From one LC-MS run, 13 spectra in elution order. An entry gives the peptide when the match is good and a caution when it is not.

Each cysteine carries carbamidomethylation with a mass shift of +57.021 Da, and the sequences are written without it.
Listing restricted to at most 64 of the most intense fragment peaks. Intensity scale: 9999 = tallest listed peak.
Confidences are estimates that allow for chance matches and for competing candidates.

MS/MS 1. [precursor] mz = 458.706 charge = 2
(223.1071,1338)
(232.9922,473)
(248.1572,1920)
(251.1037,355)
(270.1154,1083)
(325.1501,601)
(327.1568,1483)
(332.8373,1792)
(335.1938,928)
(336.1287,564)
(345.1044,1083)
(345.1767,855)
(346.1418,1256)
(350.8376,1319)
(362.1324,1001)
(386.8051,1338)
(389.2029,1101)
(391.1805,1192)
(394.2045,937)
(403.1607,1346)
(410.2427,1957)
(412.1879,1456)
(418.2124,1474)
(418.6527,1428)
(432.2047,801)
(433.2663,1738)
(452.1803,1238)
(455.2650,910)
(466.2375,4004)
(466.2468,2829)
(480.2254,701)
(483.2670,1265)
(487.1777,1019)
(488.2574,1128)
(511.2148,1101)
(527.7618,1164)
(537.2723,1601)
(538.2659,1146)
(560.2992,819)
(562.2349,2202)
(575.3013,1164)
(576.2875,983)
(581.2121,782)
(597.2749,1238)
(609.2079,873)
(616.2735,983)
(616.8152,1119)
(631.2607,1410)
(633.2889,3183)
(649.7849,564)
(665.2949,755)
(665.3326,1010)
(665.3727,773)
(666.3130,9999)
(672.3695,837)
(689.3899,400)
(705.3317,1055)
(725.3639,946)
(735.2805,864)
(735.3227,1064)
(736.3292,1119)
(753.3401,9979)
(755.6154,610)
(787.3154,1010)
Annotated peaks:
- y2, 248.1572
- y3, 335.1938
- y4, 466.2375
- y5, 537.2723
- y6, 666.3130
- y7, 753.3401
- b2, 251.1037
- y6-17^2+, 325.1501
- y7-18, 735.3227
- y7-17, 736.3292
- b3-18, 362.1324
- a2, 223.1071
Putative peptide: YSEAMSTK [confident]
PTMs: none; Protein's organism: Acetivibrio thermocellus

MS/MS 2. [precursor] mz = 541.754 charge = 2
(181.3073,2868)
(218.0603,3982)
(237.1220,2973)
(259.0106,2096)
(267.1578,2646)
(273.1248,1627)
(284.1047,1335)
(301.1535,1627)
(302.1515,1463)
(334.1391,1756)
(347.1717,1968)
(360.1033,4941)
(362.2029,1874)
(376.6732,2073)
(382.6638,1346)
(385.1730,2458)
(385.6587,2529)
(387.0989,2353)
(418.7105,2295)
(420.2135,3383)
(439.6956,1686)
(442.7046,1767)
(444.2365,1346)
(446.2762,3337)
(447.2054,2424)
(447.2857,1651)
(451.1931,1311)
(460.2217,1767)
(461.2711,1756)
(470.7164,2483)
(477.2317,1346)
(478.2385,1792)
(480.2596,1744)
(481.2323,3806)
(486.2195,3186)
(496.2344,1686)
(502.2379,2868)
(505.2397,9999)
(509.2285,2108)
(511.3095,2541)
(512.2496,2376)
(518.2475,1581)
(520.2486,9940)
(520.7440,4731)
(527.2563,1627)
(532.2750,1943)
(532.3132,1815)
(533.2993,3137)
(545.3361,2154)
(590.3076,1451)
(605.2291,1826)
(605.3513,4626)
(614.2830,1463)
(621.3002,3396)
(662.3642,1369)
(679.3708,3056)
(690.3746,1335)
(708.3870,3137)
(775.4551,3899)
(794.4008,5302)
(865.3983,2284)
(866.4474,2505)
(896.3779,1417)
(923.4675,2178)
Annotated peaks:
- y3, 362.2029
- y4, 461.2711
- y5, 532.3132
- y6, 679.3708
- y7, 794.4008
- b2, 218.0603
- y4-17, 444.2365
Putative peptide: CGADFAVNTK [probable]
PTMs: only the fixed ones; Protein's organism: Acetivibrio thermocellus

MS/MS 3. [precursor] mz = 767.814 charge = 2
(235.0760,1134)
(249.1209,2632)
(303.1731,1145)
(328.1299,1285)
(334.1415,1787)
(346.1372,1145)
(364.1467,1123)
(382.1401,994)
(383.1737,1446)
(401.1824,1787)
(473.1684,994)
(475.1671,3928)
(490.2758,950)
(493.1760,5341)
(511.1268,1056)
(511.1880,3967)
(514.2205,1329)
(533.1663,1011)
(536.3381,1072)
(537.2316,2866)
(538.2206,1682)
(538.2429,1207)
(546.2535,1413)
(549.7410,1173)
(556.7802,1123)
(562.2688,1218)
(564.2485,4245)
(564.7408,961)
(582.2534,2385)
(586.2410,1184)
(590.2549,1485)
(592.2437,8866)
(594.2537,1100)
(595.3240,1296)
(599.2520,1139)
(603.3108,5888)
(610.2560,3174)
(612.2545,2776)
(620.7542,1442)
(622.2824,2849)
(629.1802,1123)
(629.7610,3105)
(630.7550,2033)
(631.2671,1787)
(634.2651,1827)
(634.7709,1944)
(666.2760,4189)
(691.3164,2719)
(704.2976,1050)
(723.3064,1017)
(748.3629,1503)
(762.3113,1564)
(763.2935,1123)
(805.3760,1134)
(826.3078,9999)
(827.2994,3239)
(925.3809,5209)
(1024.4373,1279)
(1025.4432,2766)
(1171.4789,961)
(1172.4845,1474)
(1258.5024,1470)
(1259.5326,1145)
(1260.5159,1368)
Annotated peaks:
- y4, 537.2316
- y5, 666.2760
- y6, 826.3078
- y7, 925.3809
- y8, 1024.4373
- y9, 1171.4789
- y9^2+, 586.2410
- y10, 1258.5024
- y10^2+, 629.7610
- b3, 364.1467
- b4, 511.1880
- b5, 610.2560
- y6-64, 762.3113
- y10-18^2+, 620.7542
- b3-18, 346.1372
- b4-18, 493.1760
- b5-64, 546.2535
- b5-18, 592.2437
- b6-18, 691.3164
- a2, 249.1209
- internal SM(+15.99), 235.0760
- internal SM(+15.99)V, 334.1415
- internal FSM(+15.99), 382.1401
- internal CENE, 533.1663
Putative peptide: EFSM(+15.99)VVCENEM(+15.99)K [confident]
PTMs: oxidation on M4 and oxidation on M11; Protein's organism: Acetivibrio thermocellus

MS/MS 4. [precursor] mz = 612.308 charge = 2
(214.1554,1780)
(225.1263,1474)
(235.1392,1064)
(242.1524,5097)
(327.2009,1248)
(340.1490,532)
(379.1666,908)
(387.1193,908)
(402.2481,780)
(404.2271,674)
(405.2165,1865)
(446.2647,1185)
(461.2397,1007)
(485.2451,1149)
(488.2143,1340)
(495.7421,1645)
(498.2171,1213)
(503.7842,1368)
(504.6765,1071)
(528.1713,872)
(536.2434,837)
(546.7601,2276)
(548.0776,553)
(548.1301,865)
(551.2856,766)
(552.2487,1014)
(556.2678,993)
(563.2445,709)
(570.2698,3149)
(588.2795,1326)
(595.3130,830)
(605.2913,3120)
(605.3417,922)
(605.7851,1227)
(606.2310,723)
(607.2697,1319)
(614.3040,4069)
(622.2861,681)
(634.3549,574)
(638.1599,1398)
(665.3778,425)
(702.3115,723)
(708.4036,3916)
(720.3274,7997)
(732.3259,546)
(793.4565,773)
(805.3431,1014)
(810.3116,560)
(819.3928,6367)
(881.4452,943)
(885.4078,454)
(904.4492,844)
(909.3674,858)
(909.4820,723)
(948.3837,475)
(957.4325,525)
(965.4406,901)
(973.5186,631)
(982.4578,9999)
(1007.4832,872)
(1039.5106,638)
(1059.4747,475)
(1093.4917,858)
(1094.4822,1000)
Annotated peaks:
- y3, 404.2271
- y4, 461.2397
- y6, 605.2913
- y7, 720.3274
- y8, 819.3928
- y9, 982.4578
- b2, 242.1524
- b3, 405.2165
- y6-17, 588.2795
- y7-18, 702.3115
- y9-17, 965.4406
- y10-17, 1093.4917
- y10-18^2+, 546.7601
- b2-17, 225.1263
- a2, 214.1554
Putative peptide: LQYVDGSGTQR [confident]
PTMs: none; Protein's organism: Acetivibrio thermocellus

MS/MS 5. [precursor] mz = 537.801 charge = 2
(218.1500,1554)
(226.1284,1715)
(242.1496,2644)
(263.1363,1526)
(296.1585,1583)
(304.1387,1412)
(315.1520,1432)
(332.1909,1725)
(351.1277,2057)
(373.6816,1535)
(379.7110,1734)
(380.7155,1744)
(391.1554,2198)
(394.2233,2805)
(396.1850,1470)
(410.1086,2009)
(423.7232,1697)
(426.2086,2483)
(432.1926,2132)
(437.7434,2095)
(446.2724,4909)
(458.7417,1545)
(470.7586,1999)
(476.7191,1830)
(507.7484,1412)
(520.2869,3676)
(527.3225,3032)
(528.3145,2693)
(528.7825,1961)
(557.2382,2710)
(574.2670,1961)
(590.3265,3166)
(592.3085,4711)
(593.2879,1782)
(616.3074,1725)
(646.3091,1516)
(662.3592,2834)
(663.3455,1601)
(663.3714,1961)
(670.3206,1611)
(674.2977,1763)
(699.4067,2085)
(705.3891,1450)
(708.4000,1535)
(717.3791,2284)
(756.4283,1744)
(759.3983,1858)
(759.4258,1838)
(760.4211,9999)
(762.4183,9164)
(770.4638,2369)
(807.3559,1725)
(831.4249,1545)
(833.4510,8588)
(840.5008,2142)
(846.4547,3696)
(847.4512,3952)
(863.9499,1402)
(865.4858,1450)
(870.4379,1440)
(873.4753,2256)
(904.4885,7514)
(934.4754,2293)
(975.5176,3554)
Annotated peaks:
- y2, 218.1500
- y5, 592.3085
- y6, 705.3891
- y7, 762.4183
- y8, 833.4510
- y9, 904.4885
- y10, 975.5176
- b3, 242.1496
- y5-64, 528.3145
- internal GINM(+15.99), 432.1926
Putative peptide: VAAAGINM(+15.99)IAK [confident]
PTMs: oxidation on M8; Protein's organism: Acetivibrio thermocellus

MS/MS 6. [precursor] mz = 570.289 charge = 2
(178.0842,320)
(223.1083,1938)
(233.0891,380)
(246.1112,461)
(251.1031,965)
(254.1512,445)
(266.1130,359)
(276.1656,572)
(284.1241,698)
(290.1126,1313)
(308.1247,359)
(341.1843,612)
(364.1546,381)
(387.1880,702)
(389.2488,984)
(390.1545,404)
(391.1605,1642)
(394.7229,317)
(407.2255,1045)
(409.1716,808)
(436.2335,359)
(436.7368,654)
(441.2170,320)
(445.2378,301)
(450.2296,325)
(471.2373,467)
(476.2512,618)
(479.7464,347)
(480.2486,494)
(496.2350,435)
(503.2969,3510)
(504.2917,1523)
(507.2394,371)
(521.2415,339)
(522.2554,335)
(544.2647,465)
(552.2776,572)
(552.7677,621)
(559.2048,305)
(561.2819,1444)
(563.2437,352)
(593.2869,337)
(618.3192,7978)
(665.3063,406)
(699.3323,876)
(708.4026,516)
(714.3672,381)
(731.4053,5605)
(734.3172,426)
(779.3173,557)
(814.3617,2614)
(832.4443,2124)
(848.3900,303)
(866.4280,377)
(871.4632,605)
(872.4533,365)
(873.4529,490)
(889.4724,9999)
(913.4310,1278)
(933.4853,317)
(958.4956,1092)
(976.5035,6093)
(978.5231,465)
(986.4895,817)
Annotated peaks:
- y2, 276.1656
- y3, 389.2488
- y4, 503.2969
- y5, 618.3192
- y6, 731.4053
- y7, 832.4443
- y8, 889.4724
- y8^2+, 445.2378
- y9, 976.5035
- b2, 251.1031
- b3, 308.1247
- b4, 409.1716
- b5, 522.2554
- y6-17, 714.3672
- y8-18, 871.4632
- y8-17, 872.4533
- y8-18^2+, 436.2335
- y9-18, 958.4956
- y9-18^2+, 479.7464
- y9-17^2+, 480.2486
- b2-18, 233.0891
- b3-18, 290.1126
- b4-18, 391.1605
- a2, 223.1083
- parent-18^2+, 561.2819
- internal GTID, 387.1880
Putative peptide: YSGTIDNITR [confident]
PTMs: none; Protein's organism: Acetivibrio thermocellus

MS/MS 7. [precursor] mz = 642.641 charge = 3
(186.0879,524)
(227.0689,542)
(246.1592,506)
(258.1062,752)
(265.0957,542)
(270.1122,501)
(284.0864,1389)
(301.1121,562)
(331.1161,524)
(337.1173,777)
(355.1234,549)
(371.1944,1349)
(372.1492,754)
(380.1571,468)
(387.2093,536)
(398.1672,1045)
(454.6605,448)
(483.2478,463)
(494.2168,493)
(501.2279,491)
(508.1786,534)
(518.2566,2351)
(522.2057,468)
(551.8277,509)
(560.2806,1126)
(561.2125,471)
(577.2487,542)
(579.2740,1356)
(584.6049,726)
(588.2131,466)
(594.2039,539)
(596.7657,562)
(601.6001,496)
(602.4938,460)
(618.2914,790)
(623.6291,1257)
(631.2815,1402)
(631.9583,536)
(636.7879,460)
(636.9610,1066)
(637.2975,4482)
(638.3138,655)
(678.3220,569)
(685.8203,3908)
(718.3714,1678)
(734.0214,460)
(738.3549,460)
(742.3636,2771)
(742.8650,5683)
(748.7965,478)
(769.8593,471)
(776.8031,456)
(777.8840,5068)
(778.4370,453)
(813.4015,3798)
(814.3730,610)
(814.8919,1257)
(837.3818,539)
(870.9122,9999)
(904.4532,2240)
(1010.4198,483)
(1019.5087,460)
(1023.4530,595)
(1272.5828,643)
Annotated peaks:
- y5, 518.2566
- y7, 718.3714
- y8, 904.4532
- y12^2+, 685.8203
- y13^2+, 742.3636
- y14^2+, 777.8840
- y15^2+, 813.4015
- y16^2+, 870.9122
- y17^3+, 623.6291
- b2, 186.0879
- b3, 301.1121
- b4, 372.1492
- y5-17, 501.2279
- b3-17, 284.0864
- b4-17, 355.1234
- b7-17, 638.3138
- parent-17^3+, 636.9610
- internal DAA, 258.1062
- internal DAAI, 371.1944
Putative peptide: GQDAAIVDHDWTVNEAGK [probable]
PTMs: none; Protein's organism: Acetivibrio thermocellus

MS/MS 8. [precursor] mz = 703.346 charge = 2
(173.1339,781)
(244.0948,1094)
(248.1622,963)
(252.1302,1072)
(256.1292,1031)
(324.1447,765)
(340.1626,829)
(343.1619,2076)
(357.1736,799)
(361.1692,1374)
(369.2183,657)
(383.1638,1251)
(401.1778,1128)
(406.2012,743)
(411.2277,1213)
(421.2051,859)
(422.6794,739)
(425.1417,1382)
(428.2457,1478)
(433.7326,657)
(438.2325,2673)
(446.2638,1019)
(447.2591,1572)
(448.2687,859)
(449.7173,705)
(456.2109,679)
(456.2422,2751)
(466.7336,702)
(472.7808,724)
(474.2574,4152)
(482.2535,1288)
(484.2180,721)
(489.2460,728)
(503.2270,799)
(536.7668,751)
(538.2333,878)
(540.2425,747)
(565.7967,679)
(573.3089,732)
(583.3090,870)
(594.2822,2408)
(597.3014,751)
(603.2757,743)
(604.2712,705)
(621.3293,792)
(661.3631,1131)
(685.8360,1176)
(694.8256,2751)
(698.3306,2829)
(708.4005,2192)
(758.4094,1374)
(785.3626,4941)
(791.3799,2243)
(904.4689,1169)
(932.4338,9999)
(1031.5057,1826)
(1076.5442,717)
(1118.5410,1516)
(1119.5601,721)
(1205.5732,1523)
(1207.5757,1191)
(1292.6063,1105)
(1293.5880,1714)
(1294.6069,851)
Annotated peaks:
- y2, 248.1622
- y3, 411.2277
- y4, 482.2535
- y5, 583.3090
- y6, 698.3306
- y7, 785.3626
- y8, 932.4338
- y9, 1031.5057
- y10, 1118.5410
- y11, 1205.5732
- y12, 1292.6063
- b5, 474.2574
- b6, 621.3293
- y11-18^2+, 594.2822
- b4-18, 357.1736
- b5-18, 456.2422
- a5, 446.2638
- parent-17^2+, 694.8256
Putative peptide: ISSSVFSDTAYTK [confident]
PTMs: none; Protein's organism: Acetivibrio thermocellus

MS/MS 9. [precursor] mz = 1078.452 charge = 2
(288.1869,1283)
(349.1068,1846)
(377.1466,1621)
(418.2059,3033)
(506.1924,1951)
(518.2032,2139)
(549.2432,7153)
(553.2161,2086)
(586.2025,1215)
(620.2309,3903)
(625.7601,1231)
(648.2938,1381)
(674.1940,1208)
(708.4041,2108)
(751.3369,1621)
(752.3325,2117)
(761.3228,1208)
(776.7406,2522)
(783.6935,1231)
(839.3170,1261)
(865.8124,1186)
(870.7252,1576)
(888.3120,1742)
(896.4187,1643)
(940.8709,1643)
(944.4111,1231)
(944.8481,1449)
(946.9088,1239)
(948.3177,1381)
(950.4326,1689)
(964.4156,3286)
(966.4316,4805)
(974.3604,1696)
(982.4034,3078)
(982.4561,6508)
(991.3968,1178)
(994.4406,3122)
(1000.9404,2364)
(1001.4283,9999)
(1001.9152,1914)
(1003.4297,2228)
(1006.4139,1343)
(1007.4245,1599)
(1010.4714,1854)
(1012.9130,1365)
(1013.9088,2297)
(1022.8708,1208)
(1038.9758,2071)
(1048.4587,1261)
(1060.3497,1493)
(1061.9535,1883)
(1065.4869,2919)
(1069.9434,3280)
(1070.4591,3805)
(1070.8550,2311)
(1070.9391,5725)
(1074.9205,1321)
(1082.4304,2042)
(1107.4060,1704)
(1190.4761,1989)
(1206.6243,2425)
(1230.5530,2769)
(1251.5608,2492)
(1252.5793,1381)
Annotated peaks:
- y3, 418.2059
- y6, 751.3369
- y8, 966.4316
- y9, 1065.4869
- y10, 1251.5608
- b3, 377.1466
- b5, 620.2309
- b10, 1190.4761
- y9-17, 1048.4587
- b8-17, 888.3120
- parent-17^2+, 1069.9434
Putative peptide: DNFQDNGNWVSQSVM(+15.99)DQR [probable]
PTMs: oxidation on M15; Protein's organism: Acetivibrio thermocellus

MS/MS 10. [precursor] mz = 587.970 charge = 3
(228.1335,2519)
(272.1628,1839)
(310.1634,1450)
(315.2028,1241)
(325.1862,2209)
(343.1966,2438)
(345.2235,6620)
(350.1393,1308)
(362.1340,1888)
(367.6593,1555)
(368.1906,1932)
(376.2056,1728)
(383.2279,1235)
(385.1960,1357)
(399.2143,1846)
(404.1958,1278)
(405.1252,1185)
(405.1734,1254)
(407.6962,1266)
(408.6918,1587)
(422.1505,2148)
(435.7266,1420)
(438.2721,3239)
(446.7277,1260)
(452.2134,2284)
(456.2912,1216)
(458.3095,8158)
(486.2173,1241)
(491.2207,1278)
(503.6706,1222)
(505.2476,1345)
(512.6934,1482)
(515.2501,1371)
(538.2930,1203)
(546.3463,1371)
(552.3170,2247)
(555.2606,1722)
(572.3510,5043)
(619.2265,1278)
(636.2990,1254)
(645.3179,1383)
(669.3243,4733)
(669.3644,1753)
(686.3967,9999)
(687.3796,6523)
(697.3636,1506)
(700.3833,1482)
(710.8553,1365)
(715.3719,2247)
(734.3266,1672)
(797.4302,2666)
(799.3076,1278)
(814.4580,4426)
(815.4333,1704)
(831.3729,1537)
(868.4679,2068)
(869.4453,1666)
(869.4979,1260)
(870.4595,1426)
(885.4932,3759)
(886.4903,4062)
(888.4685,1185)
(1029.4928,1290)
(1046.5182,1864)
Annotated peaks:
- y3, 345.2235
- y4, 458.3095
- y5, 572.3510
- y6, 686.3967
- y7, 814.4580
- y8, 885.4932
- b4, 343.1966
- y6-17, 669.3644
- y7-17, 797.4302
- y7-17^2+, 399.2143
- y8-17, 868.4679
- y11-17^2+, 645.3179
- b4-18, 325.1862
- b5-18, 438.2721
- b6-18, 552.3170
- a4, 315.2028
- internal LN, 228.1335
- internal ASI, 272.1628
- internal NFC, 422.1505
- y8 iso1, 886.4903
Putative peptide: AASILNFCAQNNIAVR [probable]
PTMs: only the fixed ones; Protein's organism: Acetivibrio thermocellus

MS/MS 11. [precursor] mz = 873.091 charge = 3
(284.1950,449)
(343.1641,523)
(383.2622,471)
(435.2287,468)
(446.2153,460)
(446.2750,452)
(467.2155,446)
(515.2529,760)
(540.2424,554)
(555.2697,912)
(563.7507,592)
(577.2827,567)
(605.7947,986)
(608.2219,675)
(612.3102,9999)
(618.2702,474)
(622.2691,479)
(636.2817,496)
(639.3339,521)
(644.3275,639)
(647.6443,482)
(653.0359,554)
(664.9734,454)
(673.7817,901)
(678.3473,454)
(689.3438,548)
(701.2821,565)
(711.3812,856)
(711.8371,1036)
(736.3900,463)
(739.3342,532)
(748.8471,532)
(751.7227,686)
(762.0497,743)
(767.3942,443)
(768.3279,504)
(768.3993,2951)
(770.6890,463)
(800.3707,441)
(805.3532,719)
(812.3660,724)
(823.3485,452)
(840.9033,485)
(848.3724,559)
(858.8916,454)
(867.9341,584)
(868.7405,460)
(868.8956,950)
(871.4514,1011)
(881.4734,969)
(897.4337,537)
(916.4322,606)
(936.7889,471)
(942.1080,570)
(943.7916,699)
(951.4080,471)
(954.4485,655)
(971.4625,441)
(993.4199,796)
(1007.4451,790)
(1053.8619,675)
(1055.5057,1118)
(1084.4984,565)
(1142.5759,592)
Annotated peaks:
- y5, 515.2529
- y6, 612.3102
- y7, 711.3812
- y8, 768.3993
- y9, 881.4734
- internal IIG, 284.1950
- internal IIGV, 383.2622
Putative peptide: IEAEDYDGINSSSIEIIGVPPEGGR [possible]

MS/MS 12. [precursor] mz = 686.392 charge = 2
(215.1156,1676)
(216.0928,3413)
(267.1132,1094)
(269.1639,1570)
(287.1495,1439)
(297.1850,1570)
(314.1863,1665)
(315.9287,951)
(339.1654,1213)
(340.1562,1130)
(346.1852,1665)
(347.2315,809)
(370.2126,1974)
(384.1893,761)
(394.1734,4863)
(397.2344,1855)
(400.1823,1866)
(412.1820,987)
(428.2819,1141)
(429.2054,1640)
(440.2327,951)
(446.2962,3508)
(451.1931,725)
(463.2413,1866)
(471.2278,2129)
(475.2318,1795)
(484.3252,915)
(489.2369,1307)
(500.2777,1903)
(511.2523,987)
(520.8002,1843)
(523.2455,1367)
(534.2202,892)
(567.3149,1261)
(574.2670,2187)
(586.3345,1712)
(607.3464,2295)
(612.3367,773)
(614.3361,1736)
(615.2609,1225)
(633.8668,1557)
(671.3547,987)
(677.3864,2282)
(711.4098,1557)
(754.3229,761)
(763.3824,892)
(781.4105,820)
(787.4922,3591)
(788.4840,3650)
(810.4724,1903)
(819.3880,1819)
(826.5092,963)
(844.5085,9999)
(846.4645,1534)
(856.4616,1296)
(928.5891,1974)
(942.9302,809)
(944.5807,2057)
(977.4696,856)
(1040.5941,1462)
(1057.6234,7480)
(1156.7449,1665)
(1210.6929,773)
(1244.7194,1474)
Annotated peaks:
- y3, 347.2315
- y4, 446.2962
- y7, 787.4922
- y8, 844.5085
- y10, 1057.6234
- b5, 429.2054
- y4-18, 428.2819
- y8-18, 826.5092
- y10-17, 1040.5941
- y10-17^2+, 520.8002
- b5-17, 412.1820
- b6-17, 511.2523
- parent-18^2+, 677.3864
- internal NVGE, 400.1823
Putative peptide: GASVNVGEVLVSLK [probable]
PTMs: none; Protein's organism: Acetivibrio thermocellus

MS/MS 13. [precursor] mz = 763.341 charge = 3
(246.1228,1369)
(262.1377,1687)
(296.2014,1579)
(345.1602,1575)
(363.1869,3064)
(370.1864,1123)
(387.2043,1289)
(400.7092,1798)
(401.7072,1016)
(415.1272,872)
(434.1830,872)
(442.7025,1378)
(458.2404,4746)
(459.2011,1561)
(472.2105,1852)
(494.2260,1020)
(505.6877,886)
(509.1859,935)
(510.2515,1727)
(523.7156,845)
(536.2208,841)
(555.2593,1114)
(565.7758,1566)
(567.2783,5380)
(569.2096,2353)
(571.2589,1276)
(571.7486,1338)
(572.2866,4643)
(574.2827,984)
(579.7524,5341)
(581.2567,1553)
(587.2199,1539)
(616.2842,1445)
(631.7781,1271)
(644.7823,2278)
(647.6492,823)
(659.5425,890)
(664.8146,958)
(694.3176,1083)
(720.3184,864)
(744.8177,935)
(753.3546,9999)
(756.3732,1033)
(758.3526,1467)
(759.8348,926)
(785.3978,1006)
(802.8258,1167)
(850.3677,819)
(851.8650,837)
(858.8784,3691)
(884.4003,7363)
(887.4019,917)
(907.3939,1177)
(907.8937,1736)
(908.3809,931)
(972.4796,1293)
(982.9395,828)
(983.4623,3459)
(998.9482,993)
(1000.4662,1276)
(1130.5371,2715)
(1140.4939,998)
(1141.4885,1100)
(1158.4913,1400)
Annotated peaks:
- y2, 262.1377
- y3, 363.1869
- y4, 510.2515
- y5, 567.2783
- y6, 753.3546
- y7, 884.4003
- y7^2+, 442.7025
- y8, 983.4623
- y9, 1130.5371
- y9^2+, 565.7758
- y10^2+, 616.2842
- y14^2+, 858.8784
- b3, 387.2043
- b4, 458.2404
- b5, 572.2866
- b10, 1158.4913
- y7-17^2+, 434.1830
- y11-17^2+, 664.8146
- y12-17^2+, 744.8177
- y14-17^2+, 850.3677
- y15-17^2+, 907.3939
- y17-18^2+, 998.9482
- b5-17, 555.2593
- b10-18, 1140.4939
- b10-17, 1141.4885
- a2, 246.1228
- internal CLA, 345.1602
- internal CLAN, 459.2011
- internal PNCNT, 587.2199
- y15-17^2+ iso1, 907.8937
Putative peptide: ICLANPNCNTFVMWGFTDK [probable]
PTMs: only the fixed ones; Protein's organism: Acetivibrio thermocellus

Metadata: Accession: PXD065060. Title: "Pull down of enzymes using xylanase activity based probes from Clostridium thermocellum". The analysed material came from Acetivibrio thermocellus DSM 2360. Experimental condition: strain: DSM 2360; material: secretome; medium: MTC medium with cellobiose. Peptides were produced with trypsin as the protease. Spectra from timsTOF HT.